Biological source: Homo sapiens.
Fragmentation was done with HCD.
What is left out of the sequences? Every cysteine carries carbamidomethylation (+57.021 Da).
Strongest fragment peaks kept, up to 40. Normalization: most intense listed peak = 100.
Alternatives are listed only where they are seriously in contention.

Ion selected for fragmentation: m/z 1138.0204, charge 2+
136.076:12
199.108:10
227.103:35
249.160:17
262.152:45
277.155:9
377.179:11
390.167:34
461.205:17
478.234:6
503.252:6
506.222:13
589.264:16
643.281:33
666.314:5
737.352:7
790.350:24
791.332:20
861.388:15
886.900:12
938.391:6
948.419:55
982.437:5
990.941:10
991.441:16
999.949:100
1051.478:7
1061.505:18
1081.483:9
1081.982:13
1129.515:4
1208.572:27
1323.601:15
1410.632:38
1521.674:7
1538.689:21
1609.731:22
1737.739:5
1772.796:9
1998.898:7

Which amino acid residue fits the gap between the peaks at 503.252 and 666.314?
Subtraction gives 163.062, which matches the residue mass of tyrosine (Y) (163.063).

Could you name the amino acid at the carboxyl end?
R, that is, arginine.

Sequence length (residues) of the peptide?
The peptide is 19 residues long.

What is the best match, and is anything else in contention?
LYPEYAQSDFISAFHEDSR (confident, 99%)

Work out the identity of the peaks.
262.152 y2, 377.179 y3, 506.222 y4, 643.281 y5, 790.350 y6, 861.388 y7, 948.419 y8, 1061.505 y9, 1208.572 y10, 1323.601 y11, 1410.632 y12, 1538.689 y13, 1609.731 y14, 1772.796 y15, 886.900 y15++, 1998.898 y17, 999.949 y17++, 1081.483 y18++, 277.155 b2, 503.252 b4, 666.314 b5, 737.352 b6, 1521.674 y13-NH3, 990.941 y17-H2O++, 991.441 y17-NH3++, 249.160 a2, 1129.515 prec-NH3++, 199.108 internal PE-CO, 227.103 internal PE, 390.167 internal YPE, 461.205 internal PEYA, 589.264 internal PEYAQ, 136.076 immonium Y, 1081.982 y18++ isotope

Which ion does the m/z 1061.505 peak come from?
At m/z 1061.505: y9, corresponding to the last 9 residues (ISAFHEDSR), charge 1+.

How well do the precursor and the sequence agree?
From the calculated m/z, 1138.0187, an error of +1.5 ppm follows.

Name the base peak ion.
m/z 999.949 = y17++; the last 17 residues (PEYAQSDFISAFHEDSR), charge 2+.

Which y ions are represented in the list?
y2, y3, y4, y5, y6, y7, y8, y9, y10, y11, y12, y13, y14, y15, y17 and y18.